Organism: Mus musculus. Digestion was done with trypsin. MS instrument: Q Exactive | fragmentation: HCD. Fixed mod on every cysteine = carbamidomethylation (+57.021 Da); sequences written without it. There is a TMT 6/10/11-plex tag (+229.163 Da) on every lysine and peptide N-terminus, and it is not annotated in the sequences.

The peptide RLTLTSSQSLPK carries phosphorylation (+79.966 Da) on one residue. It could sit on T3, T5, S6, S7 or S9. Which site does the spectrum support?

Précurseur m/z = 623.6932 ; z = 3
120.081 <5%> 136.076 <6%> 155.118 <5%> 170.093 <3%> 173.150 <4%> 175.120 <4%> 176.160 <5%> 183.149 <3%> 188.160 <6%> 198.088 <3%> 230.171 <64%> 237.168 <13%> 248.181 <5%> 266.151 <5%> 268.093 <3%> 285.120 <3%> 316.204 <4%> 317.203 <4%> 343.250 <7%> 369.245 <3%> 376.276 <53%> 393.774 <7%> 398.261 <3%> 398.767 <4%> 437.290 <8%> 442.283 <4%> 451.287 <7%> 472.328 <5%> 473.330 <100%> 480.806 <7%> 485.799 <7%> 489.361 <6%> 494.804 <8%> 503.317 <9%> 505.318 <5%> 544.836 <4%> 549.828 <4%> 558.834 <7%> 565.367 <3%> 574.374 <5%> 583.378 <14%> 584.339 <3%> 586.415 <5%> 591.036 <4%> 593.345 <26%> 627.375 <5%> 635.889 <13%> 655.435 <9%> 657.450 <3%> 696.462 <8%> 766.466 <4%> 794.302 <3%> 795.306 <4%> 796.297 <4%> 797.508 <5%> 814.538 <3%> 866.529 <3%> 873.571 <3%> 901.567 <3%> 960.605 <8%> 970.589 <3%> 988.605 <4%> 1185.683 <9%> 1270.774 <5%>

With the modification on S9 there is a fit to b7^2+ at 494.804, b8^2+ at 558.834 and b7 at 988.605; with it on S7 there is not. Supporting ion data: b6^2+ at 451.287, b7^2+ at 494.804 and b8^2+ at 558.834. Fit: S9, not S6. The signal assigned to b6^2+ at 451.287, b7^2+ at 494.804 and b8^2+ at 558.834 is compatible with S9 and not with T5. The modification resides on S9; written in full, RLTLTSSQS(ph)LPK.

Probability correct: 0.95
Peak labels: 230.17 = cleaved tag; 237.17 = y2^2+; 376.28 = y1; 398.77 = b5-H2O^2+; 442.28 = b6-H2O^2+; 451.29 = b6^2+; 473.33 = y2; 485.80 = b7-H2O^2+; 494.80 = b7^2+; 549.83 = b8-H2O^2+; 558.83 = b8^2+; 583.38 = b3-NH3; 586.42 = y3; 591.04 = prec-H3PO4^3+; 593.35 = b9-H3PO4^2+; 655.44 = y4-H3PO4; 696.46 = b4-NH3; 797.51 = b5-NH3; 814.54 = b5; 873.57 = a6; 901.57 = b6; 960.61 = a7; 970.59 = b7-H2O; 988.61 = b7; 1185.68 = b9-H3PO4